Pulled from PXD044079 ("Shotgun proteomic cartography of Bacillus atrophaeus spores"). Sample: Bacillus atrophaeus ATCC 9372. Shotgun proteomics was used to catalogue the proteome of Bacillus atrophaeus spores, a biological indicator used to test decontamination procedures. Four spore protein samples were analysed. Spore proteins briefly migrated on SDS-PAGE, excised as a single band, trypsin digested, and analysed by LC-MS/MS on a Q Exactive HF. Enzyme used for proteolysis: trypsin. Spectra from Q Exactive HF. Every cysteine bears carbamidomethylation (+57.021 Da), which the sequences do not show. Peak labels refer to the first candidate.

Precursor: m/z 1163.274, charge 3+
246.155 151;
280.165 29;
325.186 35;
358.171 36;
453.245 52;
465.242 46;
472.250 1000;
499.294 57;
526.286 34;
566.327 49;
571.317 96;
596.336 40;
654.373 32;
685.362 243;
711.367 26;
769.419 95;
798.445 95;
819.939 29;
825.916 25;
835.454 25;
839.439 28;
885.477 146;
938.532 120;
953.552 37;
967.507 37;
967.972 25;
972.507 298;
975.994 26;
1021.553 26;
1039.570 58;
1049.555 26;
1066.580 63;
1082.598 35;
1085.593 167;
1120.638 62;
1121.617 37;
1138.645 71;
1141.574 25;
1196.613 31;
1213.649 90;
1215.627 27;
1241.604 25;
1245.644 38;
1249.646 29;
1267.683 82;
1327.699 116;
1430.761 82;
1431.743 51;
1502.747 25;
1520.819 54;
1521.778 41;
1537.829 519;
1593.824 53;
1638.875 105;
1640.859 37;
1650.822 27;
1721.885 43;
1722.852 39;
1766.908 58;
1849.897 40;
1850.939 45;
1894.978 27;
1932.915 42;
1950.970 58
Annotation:
- y2 +AR, 246.16
- y4 +PE, 472.25
- y5 +V, 571.32
- y6 +N, 685.36
- y7 +I, 798.45
- y8 +S, 885.48
- y9 +S, 972.51
- y10 +L, 1085.59
- y11 +Q, 1213.65
- y12 +N, 1327.70
- y14 +PL, 1537.83
- y14++, 769.42
- y15 +T, 1638.88
- y15++, 819.94
- y16 +Q, 1766.91
- y18 +GA, 1894.98
- b6, 596.34
- b7 +D, 711.37
- b9 +KV, 938.53
- b10 +T, 1039.57
- b11 +V, 1138.65
- b12 +E, 1267.68
- b13 +Y, 1430.76
- b14 +Y, 1593.82
- b15 +G, 1650.82
- b15++, 825.92
- b16 +A, 1721.89
- b18 +QT, 1950.97
- b18++, 975.99
- y3-NH3, 358.17
- y11-NH3, 1196.61
- y14-NH3, 1520.82
- b5-H2O, 465.24
- b10-H2O, 1021.55
- b11-H2O, 1120.64
- b11-NH3, 1121.62
- b23-H2O++, 1249.65
- internal PLN, 325.19
- internal PLNQ, 453.25
- internal PSLLD, 526.29
- internal PLNQL, 566.33
Putative peptide: ANPSLLDKVTVEYYGAQTPLNQLSSINVPEAR (prob. 99%)
Theoretical neutral mass: 3486.7995 Da
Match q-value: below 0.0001
Protein's organism: Bacillus atrophaeus
Precursor neutral mass: 3486.800 Da